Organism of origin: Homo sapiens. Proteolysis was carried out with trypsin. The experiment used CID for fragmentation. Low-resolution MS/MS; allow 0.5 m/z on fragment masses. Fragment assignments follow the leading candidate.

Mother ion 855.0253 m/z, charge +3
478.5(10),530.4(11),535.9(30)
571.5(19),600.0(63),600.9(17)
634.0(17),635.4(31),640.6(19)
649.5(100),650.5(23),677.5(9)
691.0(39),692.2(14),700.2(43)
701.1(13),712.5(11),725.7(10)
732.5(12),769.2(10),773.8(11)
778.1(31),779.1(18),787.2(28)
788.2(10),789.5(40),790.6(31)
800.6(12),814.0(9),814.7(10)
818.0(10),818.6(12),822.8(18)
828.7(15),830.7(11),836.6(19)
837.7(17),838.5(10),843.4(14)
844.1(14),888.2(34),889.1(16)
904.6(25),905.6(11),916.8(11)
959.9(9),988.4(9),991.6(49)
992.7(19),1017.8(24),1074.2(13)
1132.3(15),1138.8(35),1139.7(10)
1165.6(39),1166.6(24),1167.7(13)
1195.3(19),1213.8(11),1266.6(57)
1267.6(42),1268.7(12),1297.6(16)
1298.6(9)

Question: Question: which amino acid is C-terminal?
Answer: R, that is, arginine.

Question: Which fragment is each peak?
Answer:
530.4 → y(4)
732.5 → y(6)
789.5 → y(7)
904.6 → y(8)
991.6 → y(9)
1165.6 → y(10)
1266.6 → y(11)
634.0 → y(11)^2
1132.3 → y(20)^2
1213.8 → y(21)^2
478.5 → b(7)^2
535.9 → b(8)^2
571.5 → b(9)^2
600.0 → b(10)^2
1297.6 → b(11)
649.5 → b(11)^2
700.2 → b(12)^2
787.2 → b(13)^2
830.7 → b(14)^2
888.2 → b(15)^2
916.8 → b(16)^2
959.9 → b(17)^2
1074.2 → b(19)^2
1138.8 → b(20)^2
1195.3 → b(21)^2
691.0 → b(12)-18^2
778.1 → b(13)-18^2
640.6 → b(11)-18^2 or b(17)^3
905.6 → y(8) 13C
992.7 → y(9) 13C
1166.6 → y(10) 13C
1267.6 → y(11) 13C
1298.6 → b(11) 13C

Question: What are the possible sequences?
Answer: HYC(cam)NHNEDAGVTC(pam)SDGSDLELR (prob. 0.90)

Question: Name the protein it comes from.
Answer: Scavenger receptor cysteine-rich type 1 protein M130 (CD163, Q86VB7), residues 353 to 374.

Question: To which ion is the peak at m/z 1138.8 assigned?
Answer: m/z: 1138.8 | Ion: b(20)^2 | Description: the first 20 residues (HYCNHNEDAGVTCSDGSDLE), charge 2+

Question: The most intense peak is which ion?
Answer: Ion: b(11)^2. m/z: 649.5. Corresponds to the first 11 residues (HYCNHNEDAGV), charge 2+.

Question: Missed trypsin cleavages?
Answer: No, none.